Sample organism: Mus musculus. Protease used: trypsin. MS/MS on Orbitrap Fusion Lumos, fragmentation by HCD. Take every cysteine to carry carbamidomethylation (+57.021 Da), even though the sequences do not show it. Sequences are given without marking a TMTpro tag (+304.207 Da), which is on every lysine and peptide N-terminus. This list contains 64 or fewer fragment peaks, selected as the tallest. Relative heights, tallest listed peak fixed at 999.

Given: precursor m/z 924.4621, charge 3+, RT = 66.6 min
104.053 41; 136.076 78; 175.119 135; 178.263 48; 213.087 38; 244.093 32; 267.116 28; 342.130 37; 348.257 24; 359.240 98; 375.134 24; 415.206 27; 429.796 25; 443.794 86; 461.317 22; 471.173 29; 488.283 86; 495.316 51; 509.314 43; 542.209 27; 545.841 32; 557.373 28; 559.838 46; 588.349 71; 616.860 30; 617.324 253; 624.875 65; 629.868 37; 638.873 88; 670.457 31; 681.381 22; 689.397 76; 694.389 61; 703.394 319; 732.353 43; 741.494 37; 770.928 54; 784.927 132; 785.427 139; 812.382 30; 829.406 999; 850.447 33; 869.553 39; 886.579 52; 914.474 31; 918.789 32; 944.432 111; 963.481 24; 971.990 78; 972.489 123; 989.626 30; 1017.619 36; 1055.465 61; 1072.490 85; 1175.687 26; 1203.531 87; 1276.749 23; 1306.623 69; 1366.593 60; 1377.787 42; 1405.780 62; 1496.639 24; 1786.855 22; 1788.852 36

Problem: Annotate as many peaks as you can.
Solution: 175.119 y1, 359.240 y3, 488.283 y4, 617.324 y5, 732.353 y6, 829.406 y7, 415.206 y7(2+), 944.432 y8, 1072.490 y9, 1203.531 y10, 1366.593 y11, 461.317 b1, 886.579 b5, 443.794 b5(2+), 1017.619 b6, 509.314 b6(2+), 559.838 b7(2+), 1175.687 b8, 588.349 b8(2+), 638.873 b9(2+), 1405.780 b10, 703.394 b10(2+), 784.927 b11(2+), 850.447 b12(2+), 914.474 b13(2+), 971.990 b14(2+), 812.382 y7-NH3, 1055.465 y9-NH3, 557.373 b2-NH3, 670.457 b3-NH3, 741.494 b4-NH3, 869.553 b5-NH3, 629.868 b9-H2O(2+), 694.389 b10-H2O(2+), 963.481 b14-NH3(2+), 989.626 a6, 1377.787 a10, 918.789 precursor-NH3(3+), 213.087 internal-DP, 244.093 internal-QD, 342.130 internal-PDE, 375.134 internal-MQD, 471.173 internal-PDEE, 542.209 internal-PDEEA, 104.053 imm(M), 136.076 imm(Y), 785.427 b11(2+)+i, 972.489 b14(2+)+i

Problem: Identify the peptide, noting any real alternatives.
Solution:
#1 RILAQMTGTEYMQDPDEEALR: 99%

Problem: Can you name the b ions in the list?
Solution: b1, b5, b6, b7, b8, b9, b10, b11, b12, b13 and b14.

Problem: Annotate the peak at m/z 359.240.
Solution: The peak at m/z 359.240 is y3: the last 3 residues (ALR), charge 1+.

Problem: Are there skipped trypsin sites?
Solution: 1 in total, after R1.

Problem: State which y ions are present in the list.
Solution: y1, y3, y4, y5, y6, y7, y8, y9, y10 and y11.